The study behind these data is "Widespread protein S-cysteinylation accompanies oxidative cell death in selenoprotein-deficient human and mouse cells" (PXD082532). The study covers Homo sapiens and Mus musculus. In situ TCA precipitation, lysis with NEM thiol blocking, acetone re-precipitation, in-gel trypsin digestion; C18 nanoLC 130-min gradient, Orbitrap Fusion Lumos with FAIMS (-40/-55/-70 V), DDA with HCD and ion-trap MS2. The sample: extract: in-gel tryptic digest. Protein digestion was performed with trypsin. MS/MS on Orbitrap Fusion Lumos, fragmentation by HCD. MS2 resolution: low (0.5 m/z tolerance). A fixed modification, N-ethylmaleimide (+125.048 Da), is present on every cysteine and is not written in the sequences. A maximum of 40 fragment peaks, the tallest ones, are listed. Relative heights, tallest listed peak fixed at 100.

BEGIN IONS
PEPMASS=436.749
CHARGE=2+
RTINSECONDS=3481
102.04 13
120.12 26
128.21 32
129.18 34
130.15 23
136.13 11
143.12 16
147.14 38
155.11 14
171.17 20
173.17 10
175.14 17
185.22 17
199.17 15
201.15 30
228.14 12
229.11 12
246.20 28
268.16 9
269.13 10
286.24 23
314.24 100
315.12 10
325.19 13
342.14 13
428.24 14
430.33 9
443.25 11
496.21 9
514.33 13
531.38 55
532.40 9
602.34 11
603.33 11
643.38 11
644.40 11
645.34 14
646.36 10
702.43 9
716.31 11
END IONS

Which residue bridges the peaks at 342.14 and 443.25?
That is a gap of 101.11, so it matches threonine (T) (residue mass 101.05).

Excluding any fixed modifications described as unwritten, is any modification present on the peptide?
No, nothing to report.

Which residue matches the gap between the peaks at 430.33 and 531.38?
gap=101.05; residue=threonine (T); residue mass=101.05

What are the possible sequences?
#1 CLTAIVK [0.99]

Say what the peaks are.
147.14: y1 +K, 246.20: y2 +V, 430.33: y4 +AI, 531.38: y5 +T, 644.40: y6 +L, 342.14: b2 +CL, 443.25: b3 +T, 129.18: y1-18, 228.14: y2-18, 496.21: b4-18, 201.15: a1, 314.24: a2, 514.33: b4 or y5-17, 532.40: y5+i

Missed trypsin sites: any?
None present.

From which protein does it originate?
Annexin A1 (ANXA1, P04083, Homo sapiens), residues 263 to 269.

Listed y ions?
y1, y2, y4, y5 and y6.